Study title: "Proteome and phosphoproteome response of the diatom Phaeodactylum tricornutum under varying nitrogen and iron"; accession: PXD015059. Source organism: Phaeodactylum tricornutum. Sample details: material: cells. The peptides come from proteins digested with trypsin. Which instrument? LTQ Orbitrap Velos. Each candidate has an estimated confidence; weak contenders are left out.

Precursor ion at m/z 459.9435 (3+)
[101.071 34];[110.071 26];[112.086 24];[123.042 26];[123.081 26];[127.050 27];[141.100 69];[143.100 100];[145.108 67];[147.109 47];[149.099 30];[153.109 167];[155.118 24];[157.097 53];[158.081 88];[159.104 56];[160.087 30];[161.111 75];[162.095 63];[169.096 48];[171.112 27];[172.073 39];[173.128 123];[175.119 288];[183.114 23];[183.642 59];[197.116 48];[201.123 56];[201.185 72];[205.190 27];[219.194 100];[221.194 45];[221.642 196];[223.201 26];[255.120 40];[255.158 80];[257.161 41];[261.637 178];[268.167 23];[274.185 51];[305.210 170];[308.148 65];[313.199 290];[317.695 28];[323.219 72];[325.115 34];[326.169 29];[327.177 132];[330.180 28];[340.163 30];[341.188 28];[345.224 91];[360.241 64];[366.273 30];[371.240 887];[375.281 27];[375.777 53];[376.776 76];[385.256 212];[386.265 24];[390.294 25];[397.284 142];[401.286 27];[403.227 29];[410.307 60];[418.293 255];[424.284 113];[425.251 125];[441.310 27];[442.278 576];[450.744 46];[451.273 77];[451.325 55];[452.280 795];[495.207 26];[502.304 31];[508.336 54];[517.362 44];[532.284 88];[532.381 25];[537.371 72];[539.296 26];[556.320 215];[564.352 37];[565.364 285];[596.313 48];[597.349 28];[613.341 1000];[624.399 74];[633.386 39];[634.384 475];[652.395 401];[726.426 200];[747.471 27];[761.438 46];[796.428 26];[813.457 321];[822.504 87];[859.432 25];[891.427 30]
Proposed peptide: [iTRAQ8plex]-FLSIGNPAVR
ID confidence: 99%
Chemical formula: C56[13C]7H104N17[15N]O16
Monoisotopic mass: 1376.8083 Da
Error: +0.3 ppm
Share of listed intensity explained: 55%
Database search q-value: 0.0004
From protein: LrgB-like protein (PTTT1_LOCUS11163, A0A8J9X4F7)
Species: Phaeodactylum tricornutum
Fragment matches:
* 175.119 = y1
* 274.185 = y2
* 345.224 = y3
* 442.278 = y4
* 221.642 = y4^2+
* 556.320 = y5
* 613.341 = y6
* 726.426 = y7
* 813.457 = y8
* 452.280 = b1
* 565.364 = b2
* 652.395 = b3
* 822.504 = b5
* 257.161 = y2-NH3
* 425.251 = y4-NH3
* 539.296 = y5-NH3
* 596.313 = y6-NH3
* 796.428 = y8-NH3
* 634.384 = b3-H2O
* 747.471 = b4-H2O
* 424.284 = a1
* 537.371 = a2
* 624.399 = a3
* 169.096 = int(PA)
* 171.112 = int(IG)
* 172.073 = int(GN)
* 173.128 = int(LS-CO)
* 183.114 = int(LS-H2O)
* 201.123 = int(LS)
* 268.167 = int(PAV)
* 340.163 = int(GNPA)
* 112.086 = imm R-NH3
* 305.210 = intact tag